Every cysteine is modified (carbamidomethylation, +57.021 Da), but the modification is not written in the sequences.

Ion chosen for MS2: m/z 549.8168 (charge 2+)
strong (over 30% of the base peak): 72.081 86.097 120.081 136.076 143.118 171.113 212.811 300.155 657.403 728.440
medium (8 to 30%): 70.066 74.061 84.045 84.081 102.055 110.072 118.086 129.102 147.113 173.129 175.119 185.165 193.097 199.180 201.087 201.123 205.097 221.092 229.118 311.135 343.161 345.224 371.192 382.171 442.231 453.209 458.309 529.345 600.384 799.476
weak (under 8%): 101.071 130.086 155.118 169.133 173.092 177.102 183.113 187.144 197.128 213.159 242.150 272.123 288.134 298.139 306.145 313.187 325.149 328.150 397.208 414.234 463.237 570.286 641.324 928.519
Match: AVEAAGAAIGLR
Confidence: high, 99%
Competing matches: -
Elemental formula: C47H83N15O15 | Calculated monoisotopic mass: 1097.6193 Da | Intensity explained: 63% | Bonds covered: 9 of 11 | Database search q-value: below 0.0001 | Source protein: Proteasome subunit alpha type (CNAG_05269, J9VJA7) | Residues: 30-41 | Taxon: Cryptococcus neoformans | Neutral mass: 1097.619 Da | Residues the ladder does not order: A1-V2, G10-L11
Fragment matches:
| m/z | ion |
|---|---|
| 72.081 | Imm-V |
| 84.045 | Imm-E-H2O |
| 86.097 | Imm-L/I |
| 102.055 | Imm-E |
| 143.118 | a2 |
| 171.113 | b2 |
| 173.092 | EA-CO internal |
| 175.119 | y1 |
| 201.087 | EA internal |
| 201.123 | VE-CO internal |
| 229.118 | VE internal |
| 242.150 | AIG internal |
| 272.123 | EAA internal |
| 300.155 | b3 |
| 313.187 | GAAI internal |
| 345.224 | y3 |
| 371.192 | b4 |
| 414.234 | a5 |
| 442.231 | b5 |
| 458.309 | y4 |
| 529.345 | y5 |
| 570.286 | b7 |
| 600.384 | y6 |
| 641.324 | b8 |
| 657.403 | y7 |
| 728.440 | y8 |
| 799.476 | y9 |
| 928.519 | y10 |

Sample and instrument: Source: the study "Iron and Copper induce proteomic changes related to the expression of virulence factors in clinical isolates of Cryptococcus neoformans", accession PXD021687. This sample is of Cryptococcus neoformans VNI origin. Experimental condition: strain: clinical isolate 2807 (VNI); material: cytoplasmic protein extract of yeast cells; medium: minimal medium. Enzyme used for proteolysis: trypsin. Mass spectrometer: Q Exactive HF.